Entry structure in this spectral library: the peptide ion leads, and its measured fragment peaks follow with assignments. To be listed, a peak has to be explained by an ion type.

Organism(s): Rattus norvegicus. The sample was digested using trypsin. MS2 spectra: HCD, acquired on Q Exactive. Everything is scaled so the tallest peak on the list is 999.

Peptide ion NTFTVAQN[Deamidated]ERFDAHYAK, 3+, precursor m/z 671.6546
> {1251.576, 189} <y_10+>
> {899.433, 511} <y_15++>
> {825.897, 523} <y_14++>
> {775.378, 571} <y_13++>
> {725.839, 554} <y_12++>
> {589.311, 330} <y_5+>
> {568.778, 540} <y_9++>
> {446.203, 187} <b_4-H2O+>
> {381.214, 470} <y_3+>
> {345.155, 358} <b_3-H2O+>
> {272.162, 183} <TVA internal>
> {218.150, 322} <y_2+>
> {216.098, 923} <b_2+>
> {201.124, 219} <y_2-NH3+>
> {200.139, 235} <y_2-H2O+>
> {198.088, 297} <b_2-H2O+>
> {188.103, 999} <a_2+>
> {147.113, 825} <y_1+>
Conf.: almost certain